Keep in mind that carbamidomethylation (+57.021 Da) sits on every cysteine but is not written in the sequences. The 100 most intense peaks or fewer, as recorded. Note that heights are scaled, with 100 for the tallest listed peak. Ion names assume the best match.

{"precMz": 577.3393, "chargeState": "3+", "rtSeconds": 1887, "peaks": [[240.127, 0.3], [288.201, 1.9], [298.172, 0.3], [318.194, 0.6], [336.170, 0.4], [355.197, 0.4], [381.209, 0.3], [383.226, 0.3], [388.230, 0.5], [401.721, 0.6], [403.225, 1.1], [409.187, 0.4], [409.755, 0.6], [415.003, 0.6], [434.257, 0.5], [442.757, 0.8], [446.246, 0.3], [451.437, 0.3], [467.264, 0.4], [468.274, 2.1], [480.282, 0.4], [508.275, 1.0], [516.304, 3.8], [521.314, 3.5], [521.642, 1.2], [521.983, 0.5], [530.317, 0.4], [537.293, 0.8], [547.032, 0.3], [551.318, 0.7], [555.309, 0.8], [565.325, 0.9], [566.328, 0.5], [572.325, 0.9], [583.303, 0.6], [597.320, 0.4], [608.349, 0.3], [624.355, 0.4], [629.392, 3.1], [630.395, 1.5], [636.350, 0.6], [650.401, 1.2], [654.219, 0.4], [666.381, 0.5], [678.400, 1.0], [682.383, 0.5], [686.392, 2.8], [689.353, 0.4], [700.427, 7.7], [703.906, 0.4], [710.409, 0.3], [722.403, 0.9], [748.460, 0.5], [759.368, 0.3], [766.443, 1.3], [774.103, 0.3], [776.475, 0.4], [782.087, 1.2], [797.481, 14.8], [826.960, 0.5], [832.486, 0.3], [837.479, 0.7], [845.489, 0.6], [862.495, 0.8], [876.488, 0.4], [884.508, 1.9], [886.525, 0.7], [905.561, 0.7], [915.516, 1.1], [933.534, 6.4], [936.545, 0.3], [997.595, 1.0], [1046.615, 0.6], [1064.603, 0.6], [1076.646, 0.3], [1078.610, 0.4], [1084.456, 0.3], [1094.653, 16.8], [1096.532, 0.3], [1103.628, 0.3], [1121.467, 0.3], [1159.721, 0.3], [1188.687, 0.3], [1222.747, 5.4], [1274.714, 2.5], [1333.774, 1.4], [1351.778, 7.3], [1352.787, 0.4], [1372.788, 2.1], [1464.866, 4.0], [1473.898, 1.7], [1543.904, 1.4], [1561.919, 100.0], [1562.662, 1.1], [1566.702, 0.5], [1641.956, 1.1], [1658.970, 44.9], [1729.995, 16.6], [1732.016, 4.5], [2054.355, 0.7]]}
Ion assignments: y2 288.201, y3 403.225, y4 516.304, y5 629.392, y6 700.427, y7 797.481, y8 884.508, y8++ 442.757, y9 997.595, y10 1094.653, y11 1222.747, y12 1351.778, y13 1464.866, y14 1561.919, y14+++ 521.314, y15 1658.970, b5 508.275, b9 933.534, b9++ 467.264, b11++ 551.318, y10-H2O 1076.646, y12-H2O 1333.774, y14-H2O 1543.904, y15-NH3 1641.956, b9-H2O 915.516, precursor 1729.995, int PLS 298.172, int EKP 355.197, int PIEK 468.274, y5 isotope 630.395, y12 isotope 1352.787
Best hit: APPIEKPLSPALIDLR
Estimated confidence: confident, 99%
Modifications: none | Formula: C80H136N20O22 | Mass error: -10.2 ppm | Cleavages seen: 14 of 15 | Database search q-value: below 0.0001 | Protein match: tRNA-binding domain-containing protein (PDIGIT_LOCUS1919, A0A9W4XHN4) | Protein positions: 317-332 | Protein's organism: Periconia digitata | Observed mass: 1728.996 Da | Residues the ladder does not order: L15-R16

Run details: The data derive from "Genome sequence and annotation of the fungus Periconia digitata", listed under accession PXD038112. The specimen is from Periconia digitata. Recorded for this sample: strain: Y3 (CNCM I-4278); material: mycelium. The enzyme used for digestion was trypsin. The spectra were recorded on timsTOF Pro.